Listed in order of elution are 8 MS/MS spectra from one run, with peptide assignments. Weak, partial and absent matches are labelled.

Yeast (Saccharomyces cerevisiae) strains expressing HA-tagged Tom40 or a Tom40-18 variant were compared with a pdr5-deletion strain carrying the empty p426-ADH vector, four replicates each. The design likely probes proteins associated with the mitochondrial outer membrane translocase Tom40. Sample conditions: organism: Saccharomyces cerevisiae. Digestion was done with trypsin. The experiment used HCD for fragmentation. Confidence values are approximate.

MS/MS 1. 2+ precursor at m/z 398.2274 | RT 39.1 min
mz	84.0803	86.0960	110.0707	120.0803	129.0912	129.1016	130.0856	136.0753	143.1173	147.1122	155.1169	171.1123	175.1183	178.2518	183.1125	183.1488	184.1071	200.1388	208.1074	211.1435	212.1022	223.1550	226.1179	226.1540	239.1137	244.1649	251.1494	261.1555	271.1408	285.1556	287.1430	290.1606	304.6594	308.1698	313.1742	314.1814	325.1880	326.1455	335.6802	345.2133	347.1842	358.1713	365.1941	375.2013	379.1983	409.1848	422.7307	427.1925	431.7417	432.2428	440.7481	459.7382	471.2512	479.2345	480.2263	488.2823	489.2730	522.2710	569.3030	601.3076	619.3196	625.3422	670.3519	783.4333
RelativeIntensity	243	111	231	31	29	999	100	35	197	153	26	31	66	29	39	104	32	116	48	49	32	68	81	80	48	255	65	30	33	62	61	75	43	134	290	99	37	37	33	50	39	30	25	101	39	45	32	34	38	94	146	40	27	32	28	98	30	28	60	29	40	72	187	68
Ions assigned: y1 at 147.1122; y2 at 261.1555; y3 at 375.2013; y4 at 488.2823; y5 at 625.3422; y5 2+ at 313.1742; b2 at 171.1123; b3 at 308.1698; y1-H2O at 129.1016; y1-NH3 at 130.0856; y3-NH3 at 358.1713; y4-NH3 at 471.2512; y5-NH3 2+ at 304.6594; b3-H2O at 290.1606; a2 at 143.1173; int HIN at 365.1941; int HINN at 479.2345; imm K-NH3 at 84.0803; imm L/I at 86.0960; imm H at 110.0707
Best hit: GIHINNK
Match probability: 0.98
Not ruled out: -

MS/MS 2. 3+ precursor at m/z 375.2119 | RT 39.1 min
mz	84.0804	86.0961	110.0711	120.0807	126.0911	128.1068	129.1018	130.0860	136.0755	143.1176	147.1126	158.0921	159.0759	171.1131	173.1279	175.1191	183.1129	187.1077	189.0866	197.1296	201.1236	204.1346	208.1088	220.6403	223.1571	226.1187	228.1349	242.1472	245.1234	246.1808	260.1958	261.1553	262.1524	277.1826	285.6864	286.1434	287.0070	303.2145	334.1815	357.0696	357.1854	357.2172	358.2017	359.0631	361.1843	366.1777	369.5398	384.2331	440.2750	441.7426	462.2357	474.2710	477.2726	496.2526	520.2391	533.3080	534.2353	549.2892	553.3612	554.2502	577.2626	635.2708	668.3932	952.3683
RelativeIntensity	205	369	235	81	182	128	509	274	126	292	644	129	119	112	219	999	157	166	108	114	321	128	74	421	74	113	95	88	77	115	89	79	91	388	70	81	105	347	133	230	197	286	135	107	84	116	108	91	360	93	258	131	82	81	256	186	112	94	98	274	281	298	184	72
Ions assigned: y1 at 175.1191; y2 at 303.2145; y3 at 440.2750; y3 2+ at 220.6403; y4 at 553.3612; y4 2+ at 277.1826; y5 at 668.3932; y6 2+ at 384.2331; y7 2+ at 441.7426; b1 at 171.1131; b2 at 242.1472; b5 2+ at 286.1434; y1-NH3 at 158.0921; b5-NH3 at 554.2502; a1 at 143.1176; parent-NH3 3+ at 369.5398; int DLH at 366.1777; imm K-NH3 at 84.0804; imm L/I at 86.0961; imm H at 110.0711
Best hit: [+42.0106]-KADVDLHKR
Match probability: 0.50
Not ruled out: K[+42.0106]ADVDLHKR (0.15); something unlisted (0.35)
The doubt is over which residue is modified.

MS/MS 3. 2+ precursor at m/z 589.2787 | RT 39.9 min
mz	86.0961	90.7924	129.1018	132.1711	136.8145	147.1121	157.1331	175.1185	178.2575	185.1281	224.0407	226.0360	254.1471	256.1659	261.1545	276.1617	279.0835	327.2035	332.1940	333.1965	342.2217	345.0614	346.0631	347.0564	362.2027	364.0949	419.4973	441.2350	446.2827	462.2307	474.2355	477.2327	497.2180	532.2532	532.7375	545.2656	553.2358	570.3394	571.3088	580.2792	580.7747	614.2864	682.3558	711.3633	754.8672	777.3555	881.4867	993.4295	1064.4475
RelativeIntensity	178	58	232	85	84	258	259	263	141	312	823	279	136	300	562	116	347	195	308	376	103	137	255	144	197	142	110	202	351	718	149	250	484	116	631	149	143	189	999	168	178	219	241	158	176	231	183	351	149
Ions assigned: y1 at 147.1121; y3 at 362.2027; y4 at 477.2327; y5 at 614.2864; y6 at 777.3555; y8 at 993.4295; y8 2+ at 497.2180; y9 at 1064.4475; y9 2+ at 532.7375; b2 at 185.1281; y1-H2O at 129.1018; b3-H2O at 254.1471; a2 at 157.1331; parent-H2O 2+ at 580.2792; parent-NH3 2+ at 580.7747; imm L/I at 86.0961
Best hit: IASEYHN[+0.9840]NTK
Match probability: 0.98
Not ruled out: -

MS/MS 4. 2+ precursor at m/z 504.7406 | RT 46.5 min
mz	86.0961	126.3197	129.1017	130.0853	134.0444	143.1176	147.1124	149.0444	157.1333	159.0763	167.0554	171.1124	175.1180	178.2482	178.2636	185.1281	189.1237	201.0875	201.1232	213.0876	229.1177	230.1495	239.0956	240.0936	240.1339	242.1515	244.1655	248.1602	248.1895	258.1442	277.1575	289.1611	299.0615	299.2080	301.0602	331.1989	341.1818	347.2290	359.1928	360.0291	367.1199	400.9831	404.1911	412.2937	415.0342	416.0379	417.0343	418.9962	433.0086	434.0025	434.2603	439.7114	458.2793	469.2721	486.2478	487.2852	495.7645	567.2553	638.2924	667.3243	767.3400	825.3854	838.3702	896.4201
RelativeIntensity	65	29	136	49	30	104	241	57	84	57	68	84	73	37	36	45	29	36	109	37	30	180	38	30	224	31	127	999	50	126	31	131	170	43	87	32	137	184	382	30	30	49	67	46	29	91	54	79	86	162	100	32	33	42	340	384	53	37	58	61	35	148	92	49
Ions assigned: y1 at 175.1180; y2 at 289.1611; y3 at 404.1911; y4 at 567.2553; y5 at 638.2924; y6 at 767.3400; y7 at 838.3702; b2 at 171.1124; b3 at 242.1515; a2 at 143.1176
Best hit: AVAEAYN[+0.9840]NR
Match probability: 0.85
Not ruled out: something unlisted (0.15)

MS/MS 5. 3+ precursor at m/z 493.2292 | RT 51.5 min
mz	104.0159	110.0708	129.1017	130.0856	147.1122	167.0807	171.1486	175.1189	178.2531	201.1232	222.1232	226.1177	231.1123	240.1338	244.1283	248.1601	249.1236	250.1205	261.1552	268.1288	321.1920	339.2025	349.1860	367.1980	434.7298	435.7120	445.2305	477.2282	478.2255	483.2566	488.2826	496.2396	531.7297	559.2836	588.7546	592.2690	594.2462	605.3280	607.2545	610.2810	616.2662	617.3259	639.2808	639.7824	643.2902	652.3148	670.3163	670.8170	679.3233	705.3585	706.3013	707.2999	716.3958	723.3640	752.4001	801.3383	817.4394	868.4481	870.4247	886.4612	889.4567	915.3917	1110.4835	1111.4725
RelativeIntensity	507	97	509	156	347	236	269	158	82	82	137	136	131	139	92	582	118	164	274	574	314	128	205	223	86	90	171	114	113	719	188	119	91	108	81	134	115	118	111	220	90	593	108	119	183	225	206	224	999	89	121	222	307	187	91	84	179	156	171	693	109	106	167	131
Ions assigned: y1 at 147.1122; y2 at 248.1601; y4 at 477.2282; y5 at 605.3280; y6 at 752.4001; y7 at 889.4567; y7 2+ at 445.2305; y9 2+ at 559.2836; y11 2+ at 652.3148; y1-H2O at 129.1017; y1-NH3 at 130.0856; b10-NH3 2+ at 607.2545; imm H at 110.0708
Best hit: C[+71.0371]GEIDHFKNDTK
Match probability: 0.90
Not ruled out: -

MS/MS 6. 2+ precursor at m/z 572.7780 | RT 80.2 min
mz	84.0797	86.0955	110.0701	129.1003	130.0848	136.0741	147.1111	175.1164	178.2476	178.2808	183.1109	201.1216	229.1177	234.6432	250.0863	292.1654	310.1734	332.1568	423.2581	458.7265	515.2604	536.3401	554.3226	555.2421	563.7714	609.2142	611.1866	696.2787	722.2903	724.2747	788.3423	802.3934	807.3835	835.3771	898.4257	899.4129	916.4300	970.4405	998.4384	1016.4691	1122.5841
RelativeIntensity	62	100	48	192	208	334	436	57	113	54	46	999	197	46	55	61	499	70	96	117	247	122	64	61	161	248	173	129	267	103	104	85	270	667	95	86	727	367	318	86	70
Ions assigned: y1 at 147.1111; y2 at 310.1734; y3 at 423.2581; y4 at 536.3401; y6 at 802.3934; y7 at 916.4300; y7 2+ at 458.7265; y8 2+ at 515.2604; b2 at 229.1177; b5 at 609.2142; b6 at 722.2903; b7 at 835.3771; b8 at 998.4384; y1-H2O at 129.1003; y1-NH3 at 130.0848; y2-H2O at 292.1654; y7-H2O at 898.4257; y7-NH3 at 899.4129; a2 at 201.1216; a7 at 807.3835; a8 at 970.4405; parent-H2O 2+ at 563.7714; imm K-NH3 at 84.0797; imm L/I at 86.0955; imm Y at 136.0741
Best hit: DINEDILYK plus a sodium ion in place of a proton (+21.982 Da), site not determined
Match probability: 0.90
Not ruled out: -

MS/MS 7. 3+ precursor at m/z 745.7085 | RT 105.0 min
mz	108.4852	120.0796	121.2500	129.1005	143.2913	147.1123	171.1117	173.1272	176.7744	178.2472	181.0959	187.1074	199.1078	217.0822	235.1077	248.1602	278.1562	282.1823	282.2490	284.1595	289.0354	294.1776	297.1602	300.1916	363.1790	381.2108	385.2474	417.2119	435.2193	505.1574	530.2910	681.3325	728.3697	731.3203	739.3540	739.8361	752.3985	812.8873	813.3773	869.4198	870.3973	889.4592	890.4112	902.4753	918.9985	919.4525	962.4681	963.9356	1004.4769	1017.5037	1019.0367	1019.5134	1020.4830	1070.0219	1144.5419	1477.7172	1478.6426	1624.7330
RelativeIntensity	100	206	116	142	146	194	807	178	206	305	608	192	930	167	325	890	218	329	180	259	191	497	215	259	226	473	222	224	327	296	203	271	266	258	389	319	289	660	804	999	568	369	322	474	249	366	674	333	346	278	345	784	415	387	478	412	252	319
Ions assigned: y1 at 147.1123; y2 at 248.1602; y6 at 752.3985; y7 at 889.4592; y8 at 1004.4769; y12 2+ at 739.3540; y13 at 1624.7330; y13 2+ at 812.8873; y14 2+ at 869.4198; y16 2+ at 962.4681; b2 at 199.1078; b2-H2O at 181.0959; b3-H2O at 294.1776; b4-H2O at 381.2108; a2 at 171.1117; int SV at 187.1074; int DT at 217.0822; int LSV-H2O at 282.1823; int LSV at 300.1916; imm F at 120.0796
Best hit: PTLSVLFC[+71.0371]GEIDHFKNDTK
Match probability: 0.90
Not ruled out: -

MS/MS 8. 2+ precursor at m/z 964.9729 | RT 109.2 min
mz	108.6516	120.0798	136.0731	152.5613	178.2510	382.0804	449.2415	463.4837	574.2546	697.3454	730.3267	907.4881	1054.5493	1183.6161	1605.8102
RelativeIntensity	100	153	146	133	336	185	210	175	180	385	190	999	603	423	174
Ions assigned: no ion series assigned
Best hit: no peptide assigned